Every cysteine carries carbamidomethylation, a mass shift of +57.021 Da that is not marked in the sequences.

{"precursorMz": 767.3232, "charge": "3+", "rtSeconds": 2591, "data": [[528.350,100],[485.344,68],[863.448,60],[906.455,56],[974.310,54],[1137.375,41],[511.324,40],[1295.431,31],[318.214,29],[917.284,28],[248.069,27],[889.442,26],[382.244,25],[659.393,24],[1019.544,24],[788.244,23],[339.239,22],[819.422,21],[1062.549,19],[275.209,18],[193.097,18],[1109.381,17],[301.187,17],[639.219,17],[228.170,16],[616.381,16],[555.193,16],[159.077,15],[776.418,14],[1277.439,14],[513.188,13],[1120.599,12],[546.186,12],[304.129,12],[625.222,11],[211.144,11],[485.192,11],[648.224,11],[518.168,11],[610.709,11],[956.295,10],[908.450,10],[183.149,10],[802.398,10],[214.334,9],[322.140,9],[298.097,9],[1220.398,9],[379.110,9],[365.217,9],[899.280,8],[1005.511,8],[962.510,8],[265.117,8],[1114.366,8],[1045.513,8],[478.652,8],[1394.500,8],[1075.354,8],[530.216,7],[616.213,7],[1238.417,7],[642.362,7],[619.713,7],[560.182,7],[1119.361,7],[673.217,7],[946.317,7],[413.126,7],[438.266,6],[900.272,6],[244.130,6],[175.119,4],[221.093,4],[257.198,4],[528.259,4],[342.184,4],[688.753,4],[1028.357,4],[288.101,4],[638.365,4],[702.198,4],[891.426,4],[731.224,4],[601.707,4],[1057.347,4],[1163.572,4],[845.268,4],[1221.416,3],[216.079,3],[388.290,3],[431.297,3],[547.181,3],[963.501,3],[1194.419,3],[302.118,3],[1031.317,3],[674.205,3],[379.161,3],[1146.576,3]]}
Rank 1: GGTCHCDEGYTGVSCMPLK(+43.01)K [highly likely]
Modifications: carbamylation on K19; Chemical formula: C92H146N28O33S4; Monoisotopic mass: 2298.9490 Da; Intensity explained: 64%; Observed mass: 2298.948 Da; Order taken from the database: G1-H5, K19-K20
Labelled peaks:
- y4+, 528.35
- y7+, 906.46
- b9+, 974.31
- b10+, 1137.38
- y4-NH3+, 511.32
- b12+, 1295.43
- y2+, 318.21
- b8+, 917.28
- internal SC, 248.07
- internal PLK(+43.01), 382.24
- y5+, 659.39
- b7+, 788.24
- y6+, 819.42
- y9+, 1062.55
- internal GY-CO, 193.10
- a10+, 1109.38
- y2-NH3+, 301.19
- b12-H2O++, 639.22
- internal GT, 159.08
- b12-H2O+, 1277.44
- b5+, 513.19
- internal GYT-H2O, 304.13
- internal PL, 211.14
- a5+, 485.19
- b12++, 648.22
- b11-H2O++, 610.71
- b9-H2O+, 956.30
- internal PL-CO, 183.15
- y6-NH3+, 802.40
- internal GYT, 322.14
- internal CH, 298.10
- b11-H2O+, 1220.40
- internal SCM, 379.11
- b8-H2O+, 899.28
- y8+, 1005.51
- internal YT, 265.12
- y9-NH3+, 1045.51
- b9-H2O++, 478.65
- b13+, 1394.50
- b11+, 1238.42
- y5-NH3+, 642.36
- b11++, 619.71
- b10-H2O++, 560.18
- b10-H2O+, 1119.36
- b6+, 673.22
- a9+, 946.32
- internal HCD, 413.13
- internal GVS, 244.13
- internal GY, 221.09
- internal MPL, 342.18
- b13-H2O++, 688.75
- y3+, 431.30
- internal GYTG, 379.16
- y10-NH3+, 1146.58

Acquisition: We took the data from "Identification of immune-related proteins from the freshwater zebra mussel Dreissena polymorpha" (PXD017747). This sample is of Dreissena polymorpha origin. The digestion used trypsin. Run on Q Exactive HF.